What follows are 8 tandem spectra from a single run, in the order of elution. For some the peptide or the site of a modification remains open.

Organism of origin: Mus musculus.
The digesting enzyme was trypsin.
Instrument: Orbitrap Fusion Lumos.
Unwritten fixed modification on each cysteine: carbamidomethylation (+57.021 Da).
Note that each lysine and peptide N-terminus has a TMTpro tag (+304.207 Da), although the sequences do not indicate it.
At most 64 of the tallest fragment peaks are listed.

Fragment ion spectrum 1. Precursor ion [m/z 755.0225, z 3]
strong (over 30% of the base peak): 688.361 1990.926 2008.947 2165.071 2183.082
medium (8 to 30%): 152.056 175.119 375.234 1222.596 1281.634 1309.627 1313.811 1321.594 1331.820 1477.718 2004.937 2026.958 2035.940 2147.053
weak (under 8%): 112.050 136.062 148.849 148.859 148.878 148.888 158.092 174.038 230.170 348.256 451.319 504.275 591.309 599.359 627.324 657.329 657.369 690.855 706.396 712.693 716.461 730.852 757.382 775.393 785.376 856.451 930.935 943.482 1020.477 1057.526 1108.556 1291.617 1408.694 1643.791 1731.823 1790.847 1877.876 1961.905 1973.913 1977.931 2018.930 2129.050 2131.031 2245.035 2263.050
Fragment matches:
- 175.12: y(1) +R
- 375.23: y(3) +SL
- 504.28: y(4) +E
- 591.31: y(5) +S
- 688.36: y(6) +P
- 1108.56: b(7)
- 1222.60: b(8) +N
- 1309.63: b(9) +S
- 1408.69: b(10) +V
- 158.09: y(1)-NH3
- 757.38: y(7)-H3PO4
- 856.45: y(8)-H3PO4
- 943.48: y(9)-H3PO4
- 1057.53: y(10)-H3PO4
- 1731.82: y(16)-H3PO4
- 1291.62: b(9)-H2O
- 1477.72: b(11)-H3PO4
- 1790.85: b(14)-H3PO4
- 1877.88: b(15)-H3PO4
- 1281.63: a(9)
- 2263.05: parent
What it could be:
* ERESSTNNSVS(ph)PSESLR [99%]
Matched intensity: 27%

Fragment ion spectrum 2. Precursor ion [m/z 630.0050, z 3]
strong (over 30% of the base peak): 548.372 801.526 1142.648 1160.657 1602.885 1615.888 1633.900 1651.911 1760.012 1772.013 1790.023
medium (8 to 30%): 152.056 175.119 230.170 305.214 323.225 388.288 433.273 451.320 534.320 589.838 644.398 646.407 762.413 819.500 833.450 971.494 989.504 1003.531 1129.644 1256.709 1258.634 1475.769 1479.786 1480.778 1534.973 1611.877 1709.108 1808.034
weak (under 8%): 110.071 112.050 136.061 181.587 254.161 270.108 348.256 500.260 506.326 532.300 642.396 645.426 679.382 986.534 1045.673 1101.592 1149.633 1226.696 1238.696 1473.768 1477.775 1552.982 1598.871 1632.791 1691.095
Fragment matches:
- 451.32: y(1) +K
- 548.37: y(2) +P
- 801.53: y(4) +PR
- 433.27: b(1) +Q
- 534.32: b(2) +T
- 762.41: b(4) +PM
- 833.45: b(5) +A
- 1256.71: y(9)-H3PO4
- 679.38: y(10)-H3PO4++
- 989.50: b(7)-H3PO4
- 506.33: a(2)
- 305.21: whole tag
What it could be:
* QTPMASS(ph)PRPK [90%]
* QTPMAS(ph)SPRPK [10%]
Matched intensity: 24%
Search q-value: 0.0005

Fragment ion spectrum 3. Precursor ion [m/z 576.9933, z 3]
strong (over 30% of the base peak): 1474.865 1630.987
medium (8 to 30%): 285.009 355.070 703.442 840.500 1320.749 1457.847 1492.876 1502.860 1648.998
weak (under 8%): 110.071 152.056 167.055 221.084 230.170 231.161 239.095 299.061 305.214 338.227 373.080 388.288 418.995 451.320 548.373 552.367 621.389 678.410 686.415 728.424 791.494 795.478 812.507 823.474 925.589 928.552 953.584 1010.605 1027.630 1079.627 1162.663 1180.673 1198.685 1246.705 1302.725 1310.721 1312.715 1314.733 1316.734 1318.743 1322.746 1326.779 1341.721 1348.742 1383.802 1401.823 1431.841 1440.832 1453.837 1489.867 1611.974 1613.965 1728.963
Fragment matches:
- 451.32: y(1) +K
- 552.37: y(2) +T
- 231.16: b(1)++ +R
- 703.44: b(3) +IE
- 840.50: b(4) +H
- 953.58: b(5) +L
- 1010.61: b(6) +G
- 621.39: y(3)-H3PO4
- 678.41: y(4)-H3PO4
- 791.49: y(5)-H3PO4
- 928.55: y(6)-H3PO4
- 686.42: b(3)-NH3
- 823.47: b(4)-NH3
- 1079.63: b(7)-H3PO4
- 1180.67: b(8)-H3PO4
- 812.51: a(4)
- 925.59: a(5)
- 1728.96: parent
- 110.07: imm(H)
- 305.21: whole tag
What it could be:
* RIEHLGS(ph)TK [90%]
Matched intensity: 19%

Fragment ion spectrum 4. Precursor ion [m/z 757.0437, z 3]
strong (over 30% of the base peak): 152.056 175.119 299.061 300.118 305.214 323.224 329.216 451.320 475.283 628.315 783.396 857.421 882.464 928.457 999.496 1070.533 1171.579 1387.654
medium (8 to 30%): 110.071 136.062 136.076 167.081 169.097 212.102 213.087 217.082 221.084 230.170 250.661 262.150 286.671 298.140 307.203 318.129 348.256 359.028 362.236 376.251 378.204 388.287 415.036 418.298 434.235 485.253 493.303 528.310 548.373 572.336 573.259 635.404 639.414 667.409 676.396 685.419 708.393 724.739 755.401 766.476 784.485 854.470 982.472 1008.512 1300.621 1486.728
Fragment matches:
- 175.12: y(1) +R
- 262.15: y(2) +S
- 434.24: y(4) +TA
- 628.32: y(6) +GH
- 857.42: y(8) +TQ
- 928.46: y(9) +A
- 999.50: y(10) +A
- 1070.53: y(11) +A
- 1171.58: y(12) +T
- 1300.62: y(13) +E
- 1387.65: y(14) +S
- 1486.73: y(15) +V
- 573.26: b(2) +TS(ph)
- 783.40: b(4) +PL
- 882.46: b(5) +V
- 982.47: y(10)-NH3
- 475.28: b(2)-H3PO4
- 572.34: b(3)-H3PO4
- 685.42: b(4)-H3PO4
- 784.49: b(5)-H3PO4
- 755.40: a(4)
- 854.47: a(5)
- 217.08: internal-SE
- 300.12: internal-SET-H2O
- 318.13: internal-SET
- 110.07: imm(H)
- 305.21: whole tag
What it could be:
* TS(ph)PLVSETAAATQGHTASR [80%]
* T(ph)SPLVSETAAATQGHTASR [20%]

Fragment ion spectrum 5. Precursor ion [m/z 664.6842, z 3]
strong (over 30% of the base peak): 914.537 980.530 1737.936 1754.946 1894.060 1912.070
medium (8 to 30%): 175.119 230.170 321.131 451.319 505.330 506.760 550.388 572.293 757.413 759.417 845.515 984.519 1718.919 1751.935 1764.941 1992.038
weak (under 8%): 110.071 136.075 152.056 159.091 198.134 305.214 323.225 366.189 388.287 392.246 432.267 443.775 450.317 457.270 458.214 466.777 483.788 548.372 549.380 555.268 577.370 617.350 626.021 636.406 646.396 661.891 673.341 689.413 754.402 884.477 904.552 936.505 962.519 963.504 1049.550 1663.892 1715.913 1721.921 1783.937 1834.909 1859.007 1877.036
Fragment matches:
- 175.12: y(1) +R
- 572.29: y(4) +PNW
- 673.34: y(5) +T
- 980.53: y(8) +PPI
- 392.25: b(1) +S
- 505.33: b(2) +L
- 689.41: b(4) +PS
- 845.52: b(5) +R
- 506.76: b(6)++ +S(ph)
- 458.21: y(3)-NH3
- 555.27: y(4)-NH3
- 962.52: y(8)-H2O
- 963.50: y(8)-NH3
- 1049.55: y(9)-H3PO4
- 914.54: b(6)-H3PO4
- 661.89: b(10)-H3PO4++
- 1992.04: parent
- 159.09: imm(W)
- 305.21: whole tag
What it could be:
* SLPSRS(ph)PPITPNWR [99%]
Matched intensity: 36%
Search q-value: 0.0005

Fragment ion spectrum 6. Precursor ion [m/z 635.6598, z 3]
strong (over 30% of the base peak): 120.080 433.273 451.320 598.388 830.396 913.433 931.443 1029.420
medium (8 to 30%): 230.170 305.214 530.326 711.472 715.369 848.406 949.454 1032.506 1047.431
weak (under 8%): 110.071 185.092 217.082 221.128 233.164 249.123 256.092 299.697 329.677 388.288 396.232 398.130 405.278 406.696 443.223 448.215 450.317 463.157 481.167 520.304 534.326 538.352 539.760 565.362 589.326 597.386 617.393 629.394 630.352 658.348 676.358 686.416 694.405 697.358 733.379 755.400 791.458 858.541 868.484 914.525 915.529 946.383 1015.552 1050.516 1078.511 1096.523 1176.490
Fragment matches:
- 451.32: y(1) +K
- 598.39: y(2) +F
- 299.70: y(2)++
- 711.47: y(3) +L
- 858.54: y(4) +F
- 433.27: b(1) +Q
- 520.30: b(2) +S
- 946.38: b(6)
- 1047.43: b(7) +T
- 589.33: b(3)-H3PO4
- 676.36: b(4)-H3PO4
- 733.38: b(5)-H3PO4
- 848.41: b(6)-H3PO4
- 949.45: b(7)-H3PO4
- 1029.42: b(7)-H2O
- 1096.52: b(8)-H3PO4
- 1176.49: b(8)-H2O
- 405.28: a(1)
- 217.08: internal-DT
- 221.13: internal-TF-CO
- 249.12: internal-TF
- 120.08: imm(F)
- 305.21: whole tag
What it could be:
* QSS(ph)SGDTFLFK [80%]
* QSSS(ph)GDTFLFK [20%]

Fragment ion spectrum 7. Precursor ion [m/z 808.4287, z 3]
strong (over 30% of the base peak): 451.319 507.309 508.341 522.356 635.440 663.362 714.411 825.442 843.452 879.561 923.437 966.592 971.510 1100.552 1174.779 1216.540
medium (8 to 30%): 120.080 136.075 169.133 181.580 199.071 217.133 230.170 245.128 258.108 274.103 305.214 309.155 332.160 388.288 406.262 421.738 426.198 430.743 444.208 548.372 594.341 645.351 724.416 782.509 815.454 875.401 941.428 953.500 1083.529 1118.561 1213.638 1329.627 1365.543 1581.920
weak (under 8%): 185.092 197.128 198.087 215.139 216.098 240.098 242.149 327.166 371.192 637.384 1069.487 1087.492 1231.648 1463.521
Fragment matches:
- 451.32: y(1) +K
- 522.36: y(2) +A
- 635.44: y(3) +L
- 782.51: y(4) +F
- 879.56: y(5) +P
- 966.59: y(6) +S
- 406.26: b(1) +T
- 507.31: b(2) +T
- 594.34: b(3) +S
- 1087.49: b(7)
- 1216.54: b(8) +E
- 1329.63: b(9) +L
- 724.42: y(10)-NH3++
- 663.36: b(4)-H3PO4
- 941.43: b(6)-H2O
- 1069.49: b(7)-H2O
- 1118.56: b(8)-H3PO4
- 1231.65: b(9)-H3PO4
- 185.09: internal-SP
- 198.09: internal-QS-H2O
- 216.10: internal-QS
- 217.13: internal-PF-CO
- 240.10: internal-QE-H2O
- 242.15: internal-LQ
- 245.13: internal-PF
- 258.11: internal-QE
- 309.16: internal-PTQ-H2O
- 327.17: internal-PTQ
- 332.16: internal-SPF
- 371.19: internal-QEL
- 120.08: imm(F)
- 305.21: whole tag
What it could be:
* TTSS(ph)PTQELQSPFLAK [98%]
Matched intensity: 59%

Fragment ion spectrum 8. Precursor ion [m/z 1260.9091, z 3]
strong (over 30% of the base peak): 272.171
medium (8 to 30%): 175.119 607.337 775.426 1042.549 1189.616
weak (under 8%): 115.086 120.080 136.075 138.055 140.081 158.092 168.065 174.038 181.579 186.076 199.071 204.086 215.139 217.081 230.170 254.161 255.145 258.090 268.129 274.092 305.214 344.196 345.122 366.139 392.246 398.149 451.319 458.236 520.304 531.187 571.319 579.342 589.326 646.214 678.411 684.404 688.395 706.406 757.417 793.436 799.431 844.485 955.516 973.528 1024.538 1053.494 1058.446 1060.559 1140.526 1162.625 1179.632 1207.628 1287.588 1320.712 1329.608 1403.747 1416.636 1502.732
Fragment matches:
- 175.12: y(1) +R
- 272.17: y(2) +P
- 458.24: y(4) +AD
- 571.32: y(5) +L
- 684.40: y(6) +L
- 799.43: y(7) +D
- 1329.61: y(12)
- 1416.64: y(13) +S
- 392.25: b(1) +S
- 520.30: b(2) +Q
- 607.34: b(3) +S
- 706.41: b(4) +V
- 158.09: y(1)-NH3
- 254.16: y(2)-H2O
- 255.15: y(2)-NH3
- 589.33: b(3)-H2O
- 688.40: b(4)-H2O
- 775.43: b(5)-H3PO4
- 973.53: b(7)-H3PO4
- 1053.49: b(7)-H2O
- 1060.56: b(8)-H3PO4
- 1140.53: b(8)-H2O
- 1207.63: b(9)-H3PO4
- 1287.59: b(9)-H2O
- 1320.71: b(10)-H3PO4
- 579.34: a(3)
- 678.41: a(4)
- 199.07: internal-SE-H2O
- 215.14: internal-LT
- 217.08: internal-SE
- 258.09: internal-PC
- 345.12: internal-SPC
- 531.19: internal-PCSAD
- 646.21: internal-PCSADD
- 120.08: imm(F)
- 305.21: whole tag
What it could be:
* SQSVS(ph)PTSFLTISNEGSEESPCSADDLLADPR [75%]
* SQSVSPT(ph)SFLTISNEGSEESPCSADDLLADPR [15%]
* SQSVSPTS(ph)FLTISNEGSEESPCSADDLLADPR [5%]